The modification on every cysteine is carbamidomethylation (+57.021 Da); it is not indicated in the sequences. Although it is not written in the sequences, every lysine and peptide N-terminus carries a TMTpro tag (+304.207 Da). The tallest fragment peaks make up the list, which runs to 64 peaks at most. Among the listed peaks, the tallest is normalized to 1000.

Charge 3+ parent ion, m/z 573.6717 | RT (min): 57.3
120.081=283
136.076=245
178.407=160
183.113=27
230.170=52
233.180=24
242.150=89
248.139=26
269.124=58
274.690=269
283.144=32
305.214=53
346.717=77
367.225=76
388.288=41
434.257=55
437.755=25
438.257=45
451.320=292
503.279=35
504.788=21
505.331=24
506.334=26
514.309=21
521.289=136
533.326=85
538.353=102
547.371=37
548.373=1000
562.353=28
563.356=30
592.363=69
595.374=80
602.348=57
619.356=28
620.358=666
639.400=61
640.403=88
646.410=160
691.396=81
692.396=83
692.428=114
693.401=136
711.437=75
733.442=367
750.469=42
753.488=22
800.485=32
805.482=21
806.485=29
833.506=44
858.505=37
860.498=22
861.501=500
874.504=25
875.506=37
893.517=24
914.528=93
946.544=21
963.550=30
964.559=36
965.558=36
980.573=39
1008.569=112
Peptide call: ESVLQFYPK [near certain, 99%]
Modifications: only the fixed ones
Precursor error: +1.9 ppm
Explained intensity: 66%
Organism: Homo sapiens
Observed mass: 1717.993 Da
Assignments:
ion	m/z
y1 +K	451.32
y2 +P	548.37
y2^2	274.69
y3 +Y	711.44
y4 +F	858.51
b1 +E	434.26
b2 +S	521.29
b3 +V	620.36
b4 +L	733.44
b5 +Q	861.50
b6 +F	1008.57
b2-H2O	503.28
b3-H2O	602.35
a3	592.36
a5	833.51
a6	980.57
internal LQ	242.15
imm F	120.08
imm Y	136.08
intact tag	305.21

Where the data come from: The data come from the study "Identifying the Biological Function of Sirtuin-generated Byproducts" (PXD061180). The sample was sourced from Homo sapiens. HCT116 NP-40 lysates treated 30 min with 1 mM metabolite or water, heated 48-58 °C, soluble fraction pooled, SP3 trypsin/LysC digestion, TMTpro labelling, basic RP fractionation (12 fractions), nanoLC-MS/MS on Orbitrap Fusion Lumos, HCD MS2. Recorded for this sample: strain: HCT116; material: cell lysate; extract: soluble fraction after 48-58 °C heat gradient; multiplexed treatments: water control, O-acetyl-ADP-ribose, ADP-ribose, nicotinamide, NAD, AMP (1 mM each). Digestion enzyme: trypsin. The instrument was Orbitrap Fusion Lumos, and the fragmentation method was HCD.